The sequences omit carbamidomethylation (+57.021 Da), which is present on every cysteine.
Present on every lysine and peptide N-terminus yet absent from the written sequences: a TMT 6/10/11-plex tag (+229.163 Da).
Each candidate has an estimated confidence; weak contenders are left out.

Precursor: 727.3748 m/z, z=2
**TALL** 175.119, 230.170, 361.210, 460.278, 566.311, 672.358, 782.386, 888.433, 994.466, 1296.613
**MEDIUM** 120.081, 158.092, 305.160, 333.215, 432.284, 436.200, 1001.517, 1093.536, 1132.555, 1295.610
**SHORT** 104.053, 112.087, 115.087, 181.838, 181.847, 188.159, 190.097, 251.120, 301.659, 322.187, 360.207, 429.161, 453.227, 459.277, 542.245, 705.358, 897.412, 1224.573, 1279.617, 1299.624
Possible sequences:
* MVPDTDLMFR [almost certain, 99%]
PTMs: only the fixed ones
Formula: C61[13C]4H105N14[15N]O18S2
Monoisotopic mass: 1452.7308 Da
Precursor error: +2.9 ppm
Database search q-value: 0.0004
Protein match: Outer membrane homotrimeric porin (DQK91_00960, A0A6P1ZL49)
Protein positions: 119-128
Identified fragments: y1 175.119, y2 322.187, y3 453.227, y4 566.311, y6 782.386, y7 897.412, y8 994.466, y9 1093.536, b1 361.210, b2 460.278, b4 672.358, b6 888.433, b7 1001.517, b8 1132.555, b9 1279.617, y1-NH3 158.092, y2-NH3 305.160, y3-NH3 436.200, a1 333.215, a2 432.284, PDTD internal 429.161, PDTDL internal 542.245, immonium M 104.053, immonium R-NH3 112.087, immonium F 120.081, cleaved tag 230.170

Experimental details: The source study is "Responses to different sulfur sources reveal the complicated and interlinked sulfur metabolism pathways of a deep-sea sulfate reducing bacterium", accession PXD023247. Derived from Oceanidesulfovibrio marinus. Experimental condition: run type: fraction series; strain: CS1; material: cells. Cleavage enzyme: trypsin. Data were collected with HCD fragmentation on Q Exactive Plus.